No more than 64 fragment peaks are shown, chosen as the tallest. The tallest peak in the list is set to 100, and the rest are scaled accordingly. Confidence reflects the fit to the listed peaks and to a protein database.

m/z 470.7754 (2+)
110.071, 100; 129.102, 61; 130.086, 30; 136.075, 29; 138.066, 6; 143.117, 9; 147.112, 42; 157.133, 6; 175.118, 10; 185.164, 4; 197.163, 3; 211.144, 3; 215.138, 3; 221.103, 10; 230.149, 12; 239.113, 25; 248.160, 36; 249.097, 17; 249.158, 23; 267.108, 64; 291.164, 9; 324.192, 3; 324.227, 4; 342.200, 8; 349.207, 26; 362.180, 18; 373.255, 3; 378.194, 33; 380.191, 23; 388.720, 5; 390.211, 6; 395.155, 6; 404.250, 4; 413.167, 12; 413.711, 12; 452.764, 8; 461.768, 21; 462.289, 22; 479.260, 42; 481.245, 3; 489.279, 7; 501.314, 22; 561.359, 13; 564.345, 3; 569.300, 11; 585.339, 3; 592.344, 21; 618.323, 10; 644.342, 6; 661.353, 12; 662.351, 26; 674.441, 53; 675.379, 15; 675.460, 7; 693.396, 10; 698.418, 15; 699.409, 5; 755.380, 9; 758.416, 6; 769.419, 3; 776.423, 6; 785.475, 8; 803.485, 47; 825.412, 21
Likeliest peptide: HELVLTTK
Confidence: 99%
Alternative assignments: none close
Mods: none
Elemental formula: C42H73N11O13
Monoisotopic mass: 939.5389 Da
Explained intensity: 67%
Backbone bonds with an ion: 7 of 7
Peak identities:
  110.071 H immonium
  129.102 y1-H2O
  130.086 y1-NH3
  147.112 y1
  215.138 int. LT
  230.149 y2-H2O
  239.113 a2
  248.160 y2
  249.097 b2-H2O
  267.108 b2
  324.192 int. ELV-H2O
  342.200 int. ELV
  349.207 y3
  362.180 b3-H2O
  380.191 b3
  388.720 b7-H2O(2+)
  461.768 p-H2O(2+)
  462.289 y4
  479.260 b4
  561.359 y5
  564.345 a5
  592.344 b5
  674.441 y6
  675.379 b6-H2O
  693.396 b6
  776.423 b7-H2O
  785.475 y7-H2O
  803.485 y7

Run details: Organism of origin: Homo sapiens. Note that fragmentation was by HCD.